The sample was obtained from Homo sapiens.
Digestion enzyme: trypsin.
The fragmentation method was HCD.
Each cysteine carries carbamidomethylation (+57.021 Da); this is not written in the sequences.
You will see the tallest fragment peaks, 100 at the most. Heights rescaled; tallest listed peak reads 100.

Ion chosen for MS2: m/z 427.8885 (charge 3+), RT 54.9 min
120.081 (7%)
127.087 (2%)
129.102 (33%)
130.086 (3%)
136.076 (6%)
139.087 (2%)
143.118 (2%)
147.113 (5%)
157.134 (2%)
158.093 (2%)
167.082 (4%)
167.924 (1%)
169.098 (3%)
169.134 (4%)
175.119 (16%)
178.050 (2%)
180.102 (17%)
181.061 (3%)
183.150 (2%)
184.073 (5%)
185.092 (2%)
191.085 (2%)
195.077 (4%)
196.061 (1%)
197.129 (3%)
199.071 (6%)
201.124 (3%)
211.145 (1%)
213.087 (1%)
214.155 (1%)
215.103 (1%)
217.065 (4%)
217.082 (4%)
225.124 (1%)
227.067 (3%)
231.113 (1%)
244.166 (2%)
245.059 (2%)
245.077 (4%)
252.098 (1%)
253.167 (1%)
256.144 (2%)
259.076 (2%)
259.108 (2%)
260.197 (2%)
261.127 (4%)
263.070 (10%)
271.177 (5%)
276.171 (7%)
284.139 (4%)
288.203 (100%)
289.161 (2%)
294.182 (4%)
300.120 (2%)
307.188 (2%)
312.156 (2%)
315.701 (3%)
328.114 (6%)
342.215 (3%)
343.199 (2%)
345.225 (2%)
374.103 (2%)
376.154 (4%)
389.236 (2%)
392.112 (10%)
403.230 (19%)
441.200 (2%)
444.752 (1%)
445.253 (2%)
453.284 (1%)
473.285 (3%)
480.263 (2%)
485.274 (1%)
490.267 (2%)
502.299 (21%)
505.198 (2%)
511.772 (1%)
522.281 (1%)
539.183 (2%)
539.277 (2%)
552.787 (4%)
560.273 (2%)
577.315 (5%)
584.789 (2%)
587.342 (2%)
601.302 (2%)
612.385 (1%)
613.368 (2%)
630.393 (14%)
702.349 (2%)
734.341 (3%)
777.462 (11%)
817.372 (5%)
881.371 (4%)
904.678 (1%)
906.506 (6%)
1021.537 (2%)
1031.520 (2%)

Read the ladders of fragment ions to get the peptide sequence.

Neutral precursor mass: 1280.644 Da, from m/z 427.8885 at charge 3+.

y ladder from the C-terminus, baseline water + proton = 19.018:
y1 175.119: +156.101 = R
y2 288.203: +113.084 = L/I
y3 403.230: +115.027 = D
y4 502.299: +99.069 = V
y5 630.393: +128.094 = K
y6 777.462: +147.069 = F
y7 906.506: +129.044 = E
y8 1021.537: +115.031 = D
Difference between MH+ and the last y ion: 260.11 = tentatively L/I + M(+15.99), or P + Y, order unknown

b ladder as read from the N-terminus, with a proton (1.007) as the base:
b2 261.127: +260.120 = tentatively L/I + M(+15.99), or P + Y, order unknown
b3 376.154: +115.027 = D
b4 505.198: +129.044 = E

Putting the steps together: [gap 260.120]DEFKVDLR. This is not a full sequence. Read L as L or I.

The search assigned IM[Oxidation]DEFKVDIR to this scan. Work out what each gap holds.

The gap of 260.120 is IM[Oxidation], calculated 260.119.
Calculated mass 1280.643 Da; observed 1280.644 Da.

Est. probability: 99%
Explained peaks:
* 120.081 = Imm-F
* 158.093 = y1-17
* 175.119 = y1
* 197.129 = b2-64
* 215.103 = internal VD
* 217.082 = internal DE-28
* 227.067 = internal DE-18
* 245.077 = internal DE
* 261.127 = b2
* 263.070 = internal M[Oxidation]D
* 271.177 = y2-17
* 276.171 = internal FK
* 288.203 = y2
* 307.188 = y5-17^2+
* 312.156 = b3-64
* 315.701 = y5^2+
* 343.199 = internal KVD
* 374.103 = internal M[Oxidation]DE-18
* 376.154 = b3
* 389.236 = y6^2+
* 392.112 = internal M[Oxidation]DE
* 403.230 = y3
* 441.200 = b4-64
* 444.752 = y7-18^2+
* 485.274 = y4-17
* 490.267 = internal FKVD
* 502.299 = y4
* 505.198 = b4
* 539.183 = internal M[Oxidation]DEF
* 552.787 = y9-64^2+
* 584.789 = y9^2+
* 612.385 = y5-18
* 613.368 = y5-17
* 630.393 = y5
* 777.462 = y6
* 906.506 = y7
* 1021.537 = y8